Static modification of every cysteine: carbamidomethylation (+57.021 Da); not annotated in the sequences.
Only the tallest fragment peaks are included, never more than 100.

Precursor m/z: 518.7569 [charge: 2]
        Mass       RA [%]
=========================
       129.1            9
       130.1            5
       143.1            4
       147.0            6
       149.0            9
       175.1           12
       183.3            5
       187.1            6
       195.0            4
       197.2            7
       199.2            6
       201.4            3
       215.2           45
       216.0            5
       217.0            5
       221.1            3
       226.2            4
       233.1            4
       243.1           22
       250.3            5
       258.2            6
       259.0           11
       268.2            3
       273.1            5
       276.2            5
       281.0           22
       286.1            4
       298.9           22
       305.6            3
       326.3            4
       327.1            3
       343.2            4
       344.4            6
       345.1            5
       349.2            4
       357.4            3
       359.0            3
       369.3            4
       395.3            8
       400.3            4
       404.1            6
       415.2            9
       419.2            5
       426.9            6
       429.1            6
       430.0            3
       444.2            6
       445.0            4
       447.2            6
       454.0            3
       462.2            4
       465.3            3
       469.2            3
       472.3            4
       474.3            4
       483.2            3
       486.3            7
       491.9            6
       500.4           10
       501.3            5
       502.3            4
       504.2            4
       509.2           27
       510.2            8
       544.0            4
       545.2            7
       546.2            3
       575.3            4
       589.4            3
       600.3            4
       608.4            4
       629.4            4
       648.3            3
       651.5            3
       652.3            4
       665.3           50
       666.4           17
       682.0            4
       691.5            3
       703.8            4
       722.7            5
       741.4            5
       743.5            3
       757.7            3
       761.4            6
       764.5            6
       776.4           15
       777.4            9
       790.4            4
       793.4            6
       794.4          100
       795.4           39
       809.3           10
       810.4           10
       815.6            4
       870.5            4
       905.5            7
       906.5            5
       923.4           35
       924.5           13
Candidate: LEEGVNYGR, probability 99%
Formula: C44H69N13O16; Calculated monoisotopic mass: 1035.4985 Da; Mass error: +0.7 ppm; Intensity explained: 46%; Backbone bonds with an ion: 7 of 8
Peak identities: y7 at 794.4; y6 at 665.3; a2 at 215.2; y7 isotope at 795.4; y8 at 923.4; y4 at 509.2; b2 at 243.1; y6 isotope at 666.4; y7-H2O at 776.4; y8 isotope at 924.5; y1 at 175.1; y3 at 395.3; b4 at 429.1; y5 at 608.4; y6-NH3 at 648.3

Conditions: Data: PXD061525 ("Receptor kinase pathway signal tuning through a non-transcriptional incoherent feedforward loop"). organism=Arabidopsis thaliana. Recorded for this sample: treatment: CLE45 peptide; material: roots; dose: 20 nM; time: 3 h treatment; extract: anti-GFP immunoprecipitate, gel lane 15-250 kDa. The proteins had been digested by trypsin. Acquisition was done on Orbitrap Fusion. Low-resolution MS/MS; allow 0.5 m/z on fragment masses.